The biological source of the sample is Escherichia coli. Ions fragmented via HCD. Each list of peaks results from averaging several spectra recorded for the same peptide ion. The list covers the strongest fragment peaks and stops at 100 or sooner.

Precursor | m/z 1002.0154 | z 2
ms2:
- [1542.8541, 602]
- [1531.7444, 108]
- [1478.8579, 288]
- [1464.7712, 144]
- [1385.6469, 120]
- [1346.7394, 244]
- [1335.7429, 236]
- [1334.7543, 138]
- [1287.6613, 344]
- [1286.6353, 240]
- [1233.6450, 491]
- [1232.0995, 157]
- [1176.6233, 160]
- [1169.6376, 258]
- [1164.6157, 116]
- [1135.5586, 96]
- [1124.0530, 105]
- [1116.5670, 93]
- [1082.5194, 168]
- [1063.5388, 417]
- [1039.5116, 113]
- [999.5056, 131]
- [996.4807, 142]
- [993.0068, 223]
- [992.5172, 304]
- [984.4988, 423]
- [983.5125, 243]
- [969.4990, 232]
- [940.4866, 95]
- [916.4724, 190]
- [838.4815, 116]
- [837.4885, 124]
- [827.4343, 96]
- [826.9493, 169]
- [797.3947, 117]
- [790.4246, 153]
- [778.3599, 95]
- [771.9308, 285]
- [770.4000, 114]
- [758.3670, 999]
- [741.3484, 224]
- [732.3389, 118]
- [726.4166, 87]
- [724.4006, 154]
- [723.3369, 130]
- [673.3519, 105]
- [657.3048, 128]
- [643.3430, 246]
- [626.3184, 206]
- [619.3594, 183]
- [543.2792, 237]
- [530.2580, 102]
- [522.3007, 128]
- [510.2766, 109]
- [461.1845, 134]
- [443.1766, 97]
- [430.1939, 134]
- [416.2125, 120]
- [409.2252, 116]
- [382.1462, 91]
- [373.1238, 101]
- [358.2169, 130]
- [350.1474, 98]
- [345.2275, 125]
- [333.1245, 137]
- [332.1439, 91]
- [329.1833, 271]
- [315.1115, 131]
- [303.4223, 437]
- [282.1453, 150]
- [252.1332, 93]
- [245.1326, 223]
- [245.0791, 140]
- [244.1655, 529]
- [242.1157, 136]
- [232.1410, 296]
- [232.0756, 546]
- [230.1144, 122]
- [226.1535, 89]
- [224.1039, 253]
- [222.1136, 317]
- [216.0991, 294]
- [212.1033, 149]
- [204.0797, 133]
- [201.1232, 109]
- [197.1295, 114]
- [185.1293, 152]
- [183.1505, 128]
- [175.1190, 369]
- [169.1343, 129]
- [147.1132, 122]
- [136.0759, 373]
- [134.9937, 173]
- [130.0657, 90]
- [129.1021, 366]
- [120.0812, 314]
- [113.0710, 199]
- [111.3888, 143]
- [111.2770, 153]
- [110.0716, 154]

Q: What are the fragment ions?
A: 175.1190 (y1 +R); 232.1410 (y2 +G); 345.2275 (y3 +L); 790.4246 (y7); 1063.5388 (y9 +C[Carbamidomethyl]L); 1176.6233 (y10 +I); 1233.6450 (y11 +G); 1346.7394 (y12 +L); 1542.8541 (y14 +PV); 771.9308 (y14(2+)); 232.0756 (b2 +AC[Carbamidomethyl]); 333.1245 (b3 +T); 461.1845 (b4 +Q); 657.3048 (b6 +PV); 770.4000 (b7 +L); 940.4866 (b9 +GI); 1169.6376 (y11-CH4SO); 1478.8579 (y14-CH4SO); 315.1115 (b3-H2O); 443.1766 (b4-H2O); 1082.5194 (b10-H2O); 204.0797 (a2); 993.0068 (parent-H2O(2+))

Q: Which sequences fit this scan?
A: AC[Carbamidomethyl]TQPVLGIC[Carbamidomethyl]LGM[Oxidation]QLLGR
Certainty: almost certain